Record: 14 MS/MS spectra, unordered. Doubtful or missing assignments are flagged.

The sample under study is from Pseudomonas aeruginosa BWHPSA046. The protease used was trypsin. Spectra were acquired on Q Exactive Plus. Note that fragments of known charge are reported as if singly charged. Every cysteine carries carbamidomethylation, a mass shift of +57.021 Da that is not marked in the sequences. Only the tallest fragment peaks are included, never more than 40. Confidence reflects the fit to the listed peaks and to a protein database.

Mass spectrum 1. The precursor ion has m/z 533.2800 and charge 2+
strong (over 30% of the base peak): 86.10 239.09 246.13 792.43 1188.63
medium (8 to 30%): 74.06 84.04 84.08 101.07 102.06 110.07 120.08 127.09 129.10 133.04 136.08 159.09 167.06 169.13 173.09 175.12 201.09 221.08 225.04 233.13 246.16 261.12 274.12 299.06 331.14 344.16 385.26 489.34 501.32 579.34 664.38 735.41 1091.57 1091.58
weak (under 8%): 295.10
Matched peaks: y1 +R (175.12) | y4 +VLN (501.32) | y5 +Y (664.38) | y6 +A (735.41) | y7 +G (792.43) | b2 +CL (274.12) | b3 +G (331.14) | a1 (133.04) | a2 (246.13) | Imm-L/I (86.10) | Imm-Y (136.08)
Match: CLGAYVLNR
ID confidence: secure, 99%
Close rivals: none

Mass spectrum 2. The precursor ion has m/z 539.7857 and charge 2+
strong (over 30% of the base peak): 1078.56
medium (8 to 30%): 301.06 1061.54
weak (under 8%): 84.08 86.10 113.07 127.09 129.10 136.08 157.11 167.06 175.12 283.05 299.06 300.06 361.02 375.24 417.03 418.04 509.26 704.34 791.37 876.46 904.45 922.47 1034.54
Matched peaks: y1 +R (175.12) | y3 +SI (375.24) | y8 (922.47) | b6 (704.34) | b7 +S (791.37) | b8 +I (904.45) | y1-H2O (157.11) | a8 (876.46) | p (1078.56) | Imm-L/I (86.10) | Imm-Y (136.08)
Match: RGYTPESIR
ID confidence: probable, 90%
Close rivals: none

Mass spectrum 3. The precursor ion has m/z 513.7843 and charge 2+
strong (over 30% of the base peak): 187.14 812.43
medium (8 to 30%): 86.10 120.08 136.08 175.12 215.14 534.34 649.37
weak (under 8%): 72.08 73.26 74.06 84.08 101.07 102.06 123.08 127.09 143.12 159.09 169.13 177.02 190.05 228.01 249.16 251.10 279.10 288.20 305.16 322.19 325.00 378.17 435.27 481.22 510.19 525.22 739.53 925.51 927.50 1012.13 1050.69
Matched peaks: y1 +R (175.12) | y2 +F (322.19) | y3 +L (435.27) | y4 +V (534.34) | y5 +D (649.37) | y6 +Y (812.43) | y7 +L (925.51) | b2 +TL (215.14) | y2-NH3 (305.16) | a1 (74.06) | a2 (187.14) | internal YD-CO (251.10) | internal YD (279.10) | internal YDV (378.17) | Imm-V (72.08) | Imm-L/I (86.10) | Imm-F (120.08) | Imm-Y (136.08)
Match: TLYDVLFR
ID confidence: secure, 99%
Close rivals: none

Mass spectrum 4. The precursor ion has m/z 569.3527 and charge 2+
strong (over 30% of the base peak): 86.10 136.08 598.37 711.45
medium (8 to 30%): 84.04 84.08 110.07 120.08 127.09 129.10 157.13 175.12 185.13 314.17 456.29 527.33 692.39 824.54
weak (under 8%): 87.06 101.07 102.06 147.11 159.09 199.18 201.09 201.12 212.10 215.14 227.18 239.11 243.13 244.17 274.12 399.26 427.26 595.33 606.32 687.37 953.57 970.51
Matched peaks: y1 +R (175.12) | y4 +PIA (456.29) | y5 +A (527.33) | y6 +A (598.37) | y7 +L (711.45) | y8 +I (824.54) | y9 +E (953.57) | b2 +LA (185.13) | b3 +E (314.17) | b4 +I (427.26) | a2 (157.13) | a4 (399.26) | internal IL-CO (199.18) | internal AE (201.09) | internal EI-CO (215.14) | internal IL (227.18) | internal EI (243.13) | Imm-E-H2O (84.04) | Imm-L/I (86.10) | Imm-E (102.06)
Match: LAEILAAPIAR
ID confidence: secure, 99%
Close rivals: none

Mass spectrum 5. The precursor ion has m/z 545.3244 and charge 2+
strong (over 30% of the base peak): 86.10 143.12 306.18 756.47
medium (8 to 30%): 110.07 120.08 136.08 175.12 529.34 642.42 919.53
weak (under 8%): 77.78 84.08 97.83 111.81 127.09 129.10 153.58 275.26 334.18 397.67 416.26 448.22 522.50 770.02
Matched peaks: y1 +R (175.12) | y4 +QIL (529.34) | y5 +L (642.42) | y7 +NY (919.53) | b3 +(+42.01)-KNY (448.22) | a1 (143.12) | Imm-K-NH3 (84.08) | Imm-L/I (86.10) | Imm-Y (136.08)
Match: (+42.01)-KNYLQILR
ID confidence: uncertain, 40%
Close rivals: (+42.01)-KYNLQILR - outside chance, 35%; K(+42.01)NYLQILR - outside chance, 20%

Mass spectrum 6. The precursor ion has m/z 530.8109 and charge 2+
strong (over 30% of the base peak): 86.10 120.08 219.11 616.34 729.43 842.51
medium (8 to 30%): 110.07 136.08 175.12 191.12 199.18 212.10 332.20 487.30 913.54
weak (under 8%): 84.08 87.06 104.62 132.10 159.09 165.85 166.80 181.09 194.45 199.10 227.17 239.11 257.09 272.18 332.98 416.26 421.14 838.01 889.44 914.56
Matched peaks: y1 +R (175.12) | y3 +LQ (416.26) | y4 +A (487.30) | y5 +E (616.34) | y6 +I (729.43) | y7 +I (842.51) | y8 +A (913.54) | b2 +FA (219.11) | b3 +I (332.20) | a2 (191.12) | internal II-CO (199.18) | internal II (227.17) | Imm-L/I (86.10) | Imm-F (120.08)
Match: FAIIEALQR
ID confidence: secure, 99%
Close rivals: none

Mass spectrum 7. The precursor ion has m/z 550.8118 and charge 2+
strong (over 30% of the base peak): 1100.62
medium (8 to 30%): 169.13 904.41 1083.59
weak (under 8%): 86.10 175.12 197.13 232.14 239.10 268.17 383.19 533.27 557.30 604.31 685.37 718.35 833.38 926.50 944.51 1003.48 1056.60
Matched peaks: y1 +R (175.12) | y8 (944.51) | b5 (557.30) | b6 +Q (685.37) | b8 +LQ (926.50) | p (1100.62) | Imm-L/I (86.10)
Match: RVTAEQLQR
ID confidence: probable, 90%
Close rivals: none

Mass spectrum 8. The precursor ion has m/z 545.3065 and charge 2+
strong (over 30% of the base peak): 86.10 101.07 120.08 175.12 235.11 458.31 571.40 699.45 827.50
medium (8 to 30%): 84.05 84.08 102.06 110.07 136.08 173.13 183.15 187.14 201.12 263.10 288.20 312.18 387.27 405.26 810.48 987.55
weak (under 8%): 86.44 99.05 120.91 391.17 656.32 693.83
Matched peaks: y1 +R (175.12) | y2 +I (288.20) | y3 +V (387.27) | y4 +A (458.31) | y5 +L (571.40) | y6 +Q (699.45) | y7 +Q (827.50) | b2 +DF (263.10) | b3 +Q (391.17) | y7-NH3 (810.48) | a2 (235.11) | Imm-Q-NH3 (84.05) | Imm-L/I (86.10) | Imm-Q (101.07) | Imm-F (120.08)
Match: DFQQLAVIR
ID confidence: secure, 99%
Close rivals: none

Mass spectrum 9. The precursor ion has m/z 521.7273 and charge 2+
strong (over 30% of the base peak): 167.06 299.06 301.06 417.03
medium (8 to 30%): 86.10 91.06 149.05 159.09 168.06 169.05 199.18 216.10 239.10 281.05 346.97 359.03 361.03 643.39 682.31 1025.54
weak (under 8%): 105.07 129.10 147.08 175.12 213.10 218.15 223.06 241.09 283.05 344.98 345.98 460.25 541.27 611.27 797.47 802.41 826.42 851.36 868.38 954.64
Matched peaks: y2 +AK (218.15) | y5 +DYD (611.27) | y6 +A (682.31) | y7 +W (868.38) | y1-H2O (129.10) | y7-NH3 (851.36) | a2 (147.08) | Imm-W (159.09)
Match: SSWADYDAK
ID confidence: probable, 90%
Close rivals: none

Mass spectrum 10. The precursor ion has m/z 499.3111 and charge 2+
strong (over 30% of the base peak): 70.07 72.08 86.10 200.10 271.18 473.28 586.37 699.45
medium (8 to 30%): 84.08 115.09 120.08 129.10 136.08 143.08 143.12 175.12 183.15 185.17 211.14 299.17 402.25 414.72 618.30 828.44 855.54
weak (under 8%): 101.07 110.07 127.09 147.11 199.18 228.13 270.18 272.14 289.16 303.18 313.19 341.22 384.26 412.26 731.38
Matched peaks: y1 +R (175.12) | y2 +N (289.16) | y3 +L (402.25) | y4 +A (473.28) | y5 +I (586.37) | y6 +L (699.45) | y8 +GV (855.54) | b2 +AA (143.08) | b3 +G (200.10) | b4 +V (299.17) | b5 +L (412.26) | y2-NH3 (272.14) | a2 (115.09) | a4 (271.18) | a5 (384.26) | internal LN (228.13) | internal GVL (270.18) | internal AGVL (341.22) | Imm-V (72.08) | Imm-L/I (86.10)
Match: AAGVLIALNR
ID confidence: secure, 99%
Close rivals: none

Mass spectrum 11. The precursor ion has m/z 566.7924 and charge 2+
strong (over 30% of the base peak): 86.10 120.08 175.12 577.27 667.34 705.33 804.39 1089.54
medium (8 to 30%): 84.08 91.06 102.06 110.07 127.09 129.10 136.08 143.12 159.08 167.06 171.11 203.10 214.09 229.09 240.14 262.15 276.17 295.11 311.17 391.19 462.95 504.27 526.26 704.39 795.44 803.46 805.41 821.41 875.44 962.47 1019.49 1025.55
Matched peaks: y1 +R (175.12) | y3 +TD (391.19) | y4 +W (577.27) | y5 +Q (705.33) | y7 +AV (875.44) | y8 +S (962.47) | y9 +G (1019.49) | b2 +LG (171.11) | b3-H2O (240.14) | b4-H2O (311.17) | a2 (143.12) | internal SA (159.08) | Imm-L/I (86.10)
Match: LGSAVQWTDR
ID confidence: secure, 99%
Close rivals: none

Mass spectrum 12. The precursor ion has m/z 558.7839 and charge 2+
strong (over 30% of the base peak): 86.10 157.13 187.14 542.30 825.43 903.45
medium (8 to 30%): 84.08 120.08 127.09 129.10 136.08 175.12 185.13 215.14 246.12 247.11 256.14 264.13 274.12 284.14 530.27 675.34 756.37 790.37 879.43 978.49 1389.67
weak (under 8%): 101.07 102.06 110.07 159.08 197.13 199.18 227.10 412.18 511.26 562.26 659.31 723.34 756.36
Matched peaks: y1 +R (175.12) | y5 (542.30) | y7 +PW (825.43) | b2-H2O (274.12) | a1 (101.07) | a2 (264.13) | Imm-Y (136.08)
Match: QYPWPGNVR
ID confidence: probable, 90%
Close rivals: none

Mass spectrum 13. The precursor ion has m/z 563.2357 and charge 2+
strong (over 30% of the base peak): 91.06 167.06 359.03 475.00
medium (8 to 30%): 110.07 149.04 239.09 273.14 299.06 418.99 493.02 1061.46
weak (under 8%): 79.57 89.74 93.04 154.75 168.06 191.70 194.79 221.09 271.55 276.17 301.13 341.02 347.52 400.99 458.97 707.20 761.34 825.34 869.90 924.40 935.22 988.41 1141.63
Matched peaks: y2 +TR (276.17) | y7 (825.34) | y8 +Y (988.41) | b2 +HY (301.13) | y7-CH4SO (761.34) | y8-CH4SO (924.40) | a2 (273.14) | Imm-H (110.07)
Match: HYAM(+15.99)SDETR
ID confidence: probable, 90%
Close rivals: none

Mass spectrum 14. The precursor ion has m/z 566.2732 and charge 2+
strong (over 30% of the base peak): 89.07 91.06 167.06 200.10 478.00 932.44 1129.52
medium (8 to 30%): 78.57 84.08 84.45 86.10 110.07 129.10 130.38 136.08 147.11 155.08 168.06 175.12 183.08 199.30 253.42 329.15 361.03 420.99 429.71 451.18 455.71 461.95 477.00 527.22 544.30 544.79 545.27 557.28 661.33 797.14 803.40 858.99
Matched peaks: y1 +R (175.12) | y6 (661.33) | y8 +AA (803.40) | y9 +E (932.44) | b2 +AQ (200.10) | b3 +E (329.15) | b2-NH3 (183.08)
Match: AQEAAQEAASR
ID confidence: probable, 90%
Close rivals: none